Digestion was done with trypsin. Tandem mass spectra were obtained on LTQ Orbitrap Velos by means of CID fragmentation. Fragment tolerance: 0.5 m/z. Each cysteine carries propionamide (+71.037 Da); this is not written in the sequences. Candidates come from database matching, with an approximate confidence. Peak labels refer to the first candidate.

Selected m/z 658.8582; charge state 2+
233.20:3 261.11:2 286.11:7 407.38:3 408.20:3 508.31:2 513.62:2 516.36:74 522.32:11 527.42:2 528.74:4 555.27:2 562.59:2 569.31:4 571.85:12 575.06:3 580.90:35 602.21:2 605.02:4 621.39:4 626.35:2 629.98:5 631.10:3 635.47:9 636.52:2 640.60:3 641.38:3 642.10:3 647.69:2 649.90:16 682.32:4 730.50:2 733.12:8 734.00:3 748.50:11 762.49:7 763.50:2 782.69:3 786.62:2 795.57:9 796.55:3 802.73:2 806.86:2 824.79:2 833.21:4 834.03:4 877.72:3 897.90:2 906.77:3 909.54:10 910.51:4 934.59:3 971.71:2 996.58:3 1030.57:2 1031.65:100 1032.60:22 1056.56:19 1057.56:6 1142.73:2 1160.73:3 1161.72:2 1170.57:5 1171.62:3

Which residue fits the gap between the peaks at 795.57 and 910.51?
Delta = 114.94; match: aspartate (D) (residue mass 115.03).

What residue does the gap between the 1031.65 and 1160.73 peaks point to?
The gap comes to 129.08. The residue that fits is glutamate (E), residue mass 129.04.

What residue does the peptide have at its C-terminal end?
Residue: lysine (K).

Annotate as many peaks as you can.
| m/z | ion |
|---|---|
| 407.38 | y3+ +FIK |
| 522.32 | y4+ +D |
| 635.47 | y5+ +I |
| 748.50 | y6+ +L |
| 934.59 | y8+ +GE |
| 1031.65 | y9+ +P |
| 516.36 | y9++ |
| 1160.73 | y10+ +E |
| 580.90 | y10++ |
| 286.11 | b3+ +GVE |
| 569.31 | b6+ +PGE |
| 682.32 | b7+ +L |
| 795.57 | b8+ +I |
| 910.51 | b9+ +D |
| 1057.56 | b10+ +F |
| 1170.57 | b11+ +I |
| 730.50 | y6-H2O+ |
| 571.85 | y10-H2O++ |
| 649.90 | precursor-H2O++ |
| 636.52 | y5+ M+1 |
| 796.55 | b8+ M+1 |
| 1032.60 | y9+ M+1 |
| 1161.72 | y10+ M+1 |
| 1171.62 | b11+ M+1 |

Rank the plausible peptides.
GVEPGELIDFIK
Probability: 99%

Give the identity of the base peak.
What appears at m/z 1031.65 is y9+, namely the last 9 residues (PGELIDFIK), charge 1+.

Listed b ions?
b3, b6, b7, b8, b9, b10 and b11.

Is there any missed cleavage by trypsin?
None were missed.

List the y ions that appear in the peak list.
y3, y4, y5, y6, y8, y9 and y10.